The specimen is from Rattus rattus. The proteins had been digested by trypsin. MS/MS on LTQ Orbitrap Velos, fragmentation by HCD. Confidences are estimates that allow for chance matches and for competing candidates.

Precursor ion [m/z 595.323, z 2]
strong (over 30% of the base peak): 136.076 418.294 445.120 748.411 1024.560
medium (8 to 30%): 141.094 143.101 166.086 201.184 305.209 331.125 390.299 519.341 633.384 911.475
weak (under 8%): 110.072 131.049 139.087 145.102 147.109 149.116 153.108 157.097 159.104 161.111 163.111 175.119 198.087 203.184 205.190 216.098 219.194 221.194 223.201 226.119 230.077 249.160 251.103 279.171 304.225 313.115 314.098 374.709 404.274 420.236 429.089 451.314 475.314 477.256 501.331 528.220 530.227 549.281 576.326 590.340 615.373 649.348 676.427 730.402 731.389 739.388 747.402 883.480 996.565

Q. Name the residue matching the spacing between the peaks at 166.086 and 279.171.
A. Subtraction gives 113.085, which matches the residue mass of leucine or isoleucine (L/I) (113.084).

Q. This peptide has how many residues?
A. 7 residues long.

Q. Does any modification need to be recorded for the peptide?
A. Yes - an iTRAQ 8-plex tag on the N-terminus.

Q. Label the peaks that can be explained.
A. Y immonium at 136.08, y1 at 166.09, int(TN-H2O) at 198.09, int(TN) at 216.10, int(ND) at 230.08, y2 at 279.17, intact tag at 305.21, int(TND-H2O) at 313.12, int(TND) at 331.13, a1 at 390.30, b1 at 418.29, b2-H2O at 501.33, b2 at 519.34, b3-H2O at 615.37, b3 at 633.38, b4-H2O at 730.40, b4-NH3 at 731.39, b4 at 748.41, a5 at 883.48, b5 at 911.48, a6 at 996.57, b6 at 1024.56

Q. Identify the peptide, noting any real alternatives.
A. [iTRAQ8plex]-ITNDYIF (prob. 99%)

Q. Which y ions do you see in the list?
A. y1 and y2.

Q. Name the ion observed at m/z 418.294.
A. Peak m/z 418.294 -> b1: the first residue (I), charge 1+.

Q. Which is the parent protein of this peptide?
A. Similar to human chromosome 5 open reading frame 15 (C10h5orf15, D3ZQ77, Rattus norvegicus), residues 274 to 280.